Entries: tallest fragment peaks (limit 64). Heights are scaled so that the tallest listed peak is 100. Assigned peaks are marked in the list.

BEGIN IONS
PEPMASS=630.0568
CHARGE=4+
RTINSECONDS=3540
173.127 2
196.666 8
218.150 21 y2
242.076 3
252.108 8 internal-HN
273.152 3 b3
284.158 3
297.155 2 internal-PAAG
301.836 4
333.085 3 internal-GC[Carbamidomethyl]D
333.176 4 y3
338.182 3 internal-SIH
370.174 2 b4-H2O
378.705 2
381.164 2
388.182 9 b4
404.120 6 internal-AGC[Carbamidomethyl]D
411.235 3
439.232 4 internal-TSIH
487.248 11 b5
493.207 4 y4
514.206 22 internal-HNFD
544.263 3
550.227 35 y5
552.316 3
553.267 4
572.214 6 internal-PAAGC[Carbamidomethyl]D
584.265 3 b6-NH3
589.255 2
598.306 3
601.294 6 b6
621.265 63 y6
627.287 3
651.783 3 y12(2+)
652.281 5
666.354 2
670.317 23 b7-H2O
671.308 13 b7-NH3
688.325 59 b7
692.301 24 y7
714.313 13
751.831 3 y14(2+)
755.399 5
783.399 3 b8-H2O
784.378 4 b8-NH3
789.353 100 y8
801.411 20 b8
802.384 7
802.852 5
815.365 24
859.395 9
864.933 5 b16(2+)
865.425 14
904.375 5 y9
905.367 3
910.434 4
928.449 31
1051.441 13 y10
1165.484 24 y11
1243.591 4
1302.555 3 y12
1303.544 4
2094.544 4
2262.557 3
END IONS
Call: SGKDVNSILTSIHNFDPAAGC[Carbamidomethyl]DAK - 99%
Molecular formula: C106H169N31O38S
Mass error: +0.6 ppm
Species: Sordaria macrospora
Measured neutral mass: 2516.198 Da
Residues the ladder does not order: S1-K3, L9-T10, S11-I12, A23-K24

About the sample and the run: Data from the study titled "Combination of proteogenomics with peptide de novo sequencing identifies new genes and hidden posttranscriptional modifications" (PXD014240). Sample organism: Sordaria macrospora. The proteins underwent trypsin digestion.